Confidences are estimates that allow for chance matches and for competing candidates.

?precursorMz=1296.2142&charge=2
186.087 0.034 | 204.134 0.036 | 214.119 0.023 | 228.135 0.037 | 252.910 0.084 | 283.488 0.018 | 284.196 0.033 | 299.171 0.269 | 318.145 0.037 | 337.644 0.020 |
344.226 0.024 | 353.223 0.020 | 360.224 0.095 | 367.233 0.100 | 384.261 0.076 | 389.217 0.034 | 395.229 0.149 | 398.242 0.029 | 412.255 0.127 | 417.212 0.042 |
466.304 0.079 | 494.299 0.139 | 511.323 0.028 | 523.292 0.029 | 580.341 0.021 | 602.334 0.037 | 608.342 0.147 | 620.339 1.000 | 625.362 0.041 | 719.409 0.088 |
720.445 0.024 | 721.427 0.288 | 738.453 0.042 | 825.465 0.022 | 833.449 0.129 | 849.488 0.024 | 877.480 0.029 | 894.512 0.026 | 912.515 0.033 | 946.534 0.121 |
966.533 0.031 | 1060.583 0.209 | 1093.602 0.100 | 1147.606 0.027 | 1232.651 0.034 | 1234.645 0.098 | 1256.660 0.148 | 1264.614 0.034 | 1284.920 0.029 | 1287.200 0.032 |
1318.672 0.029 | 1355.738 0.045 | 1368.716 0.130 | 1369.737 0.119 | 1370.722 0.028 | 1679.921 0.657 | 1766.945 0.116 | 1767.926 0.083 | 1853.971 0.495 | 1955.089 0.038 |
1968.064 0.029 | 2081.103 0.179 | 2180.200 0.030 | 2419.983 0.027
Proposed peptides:
1) QGLIVNISSPGGLVYFLNVPYGVGK, very strong, 99%
Mass error: -0.8 ppm
Bonds covered: 18 of 24
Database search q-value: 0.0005
Residues whose order the peaks leave open: Q1-G2, P10-L13, G22-V23, G24-K25
Marked peaks:
  204.134 y2+
  360.224 y4+
  523.292 y5+
  620.339 y6+
  719.409 y7+
  833.449 y8+
  946.534 y9+
  1093.602 y10+
  1256.660 y11+
  1355.738 y12+
  1679.921 y16+
  1766.945 y17+
  1853.971 y18+
  2081.103 y20+
  186.087 b2+
  299.171 b3+
  412.255 b4+
  511.323 b5+
  625.362 b6+
  738.453 b7+
  912.515 b9+
  395.229 b4-NH3+
  494.299 b5-NH3+
  608.342 b6-NH3+
  720.445 b7-H2O+
  721.427 b7-NH3+
  894.512 b9-H2O+
  384.261 a4+
  1287.200 parent-H2O++
  214.119 int(VN)
  228.135 int(NI)
  284.196 int(GLI)
  318.145 int(PYG)
  417.212 int(VPYG)

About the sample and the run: Sample species: Nematostella vectensis. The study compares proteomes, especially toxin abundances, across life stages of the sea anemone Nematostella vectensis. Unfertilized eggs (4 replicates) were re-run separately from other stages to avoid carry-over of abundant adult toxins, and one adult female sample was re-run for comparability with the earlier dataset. Proteins were digested with trypsin. What were the spectra measured on? Q Exactive. Peaks come from MaxQuant's processed lists, in which most multiply charged fragments are given as 1+.